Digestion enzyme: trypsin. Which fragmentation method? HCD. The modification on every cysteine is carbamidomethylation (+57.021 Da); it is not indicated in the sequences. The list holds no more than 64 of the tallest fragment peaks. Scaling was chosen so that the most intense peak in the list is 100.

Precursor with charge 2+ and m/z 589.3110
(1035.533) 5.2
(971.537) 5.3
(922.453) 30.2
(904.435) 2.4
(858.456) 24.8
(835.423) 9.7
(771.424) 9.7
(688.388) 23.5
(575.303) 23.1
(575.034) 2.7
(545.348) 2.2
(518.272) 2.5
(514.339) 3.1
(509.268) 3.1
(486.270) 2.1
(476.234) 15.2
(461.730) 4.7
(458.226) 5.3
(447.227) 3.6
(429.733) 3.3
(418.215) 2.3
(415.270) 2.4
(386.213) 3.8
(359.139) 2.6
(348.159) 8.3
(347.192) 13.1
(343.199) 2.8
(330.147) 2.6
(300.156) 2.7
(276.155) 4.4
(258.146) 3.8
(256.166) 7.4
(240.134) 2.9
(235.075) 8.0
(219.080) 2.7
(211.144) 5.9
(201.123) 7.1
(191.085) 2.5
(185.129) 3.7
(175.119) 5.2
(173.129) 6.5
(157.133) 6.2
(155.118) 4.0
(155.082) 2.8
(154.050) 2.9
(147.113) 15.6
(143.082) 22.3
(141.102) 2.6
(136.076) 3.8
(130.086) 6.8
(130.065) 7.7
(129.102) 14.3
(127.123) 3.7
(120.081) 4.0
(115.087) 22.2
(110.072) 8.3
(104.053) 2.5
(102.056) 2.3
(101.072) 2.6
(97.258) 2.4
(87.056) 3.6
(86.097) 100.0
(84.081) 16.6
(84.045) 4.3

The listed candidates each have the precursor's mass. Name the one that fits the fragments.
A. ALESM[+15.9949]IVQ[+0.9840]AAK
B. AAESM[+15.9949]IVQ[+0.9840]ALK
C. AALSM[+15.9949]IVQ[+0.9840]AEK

C

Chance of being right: 0.99
Peak identities: 84.045: immonium E-H2O; 84.081: immonium K-NH3; 86.097: immonium L/I; 102.056: immonium E; 104.053: immonium M; 115.087: a(2); 129.102: y(1)-H2O; 130.086: y(1)-NH3; 143.082: b(2); 147.113: y(1); 157.133: int AL-CO; 173.129: int LS-CO; 185.129: int AL; 201.123: int LS; 235.075: int SM[+15.9949]; 256.166: b(3); 258.146: y(2)-H2O; 276.155: y(2); 300.156: int VQ[+0.9840]A; 330.147: int LSM[+15.9949]-H2O; 343.199: b(4); 347.192: y(3); 348.159: int LSM[+15.9949]; 386.213: y(7)-CH4SO++; 418.215: y(7)++; 429.733: y(8)-CH4SO++; 447.227: int SM[+15.9949]IV; 458.226: y(4)-H2O; 461.730: y(8)++; 476.234: y(4); 486.270: y(9)-CH4SO++; 509.268: y(9)-H2O++; 518.272: y(9)++; 575.303: y(5); 688.388: y(6); 771.424: y(7)-CH4SO; 835.423: y(7); 858.456: y(8)-CH4SO; 904.435: y(8)-H2O; 922.453: y(8); 971.537: y(9)-CH4SO; 1035.533: y(9)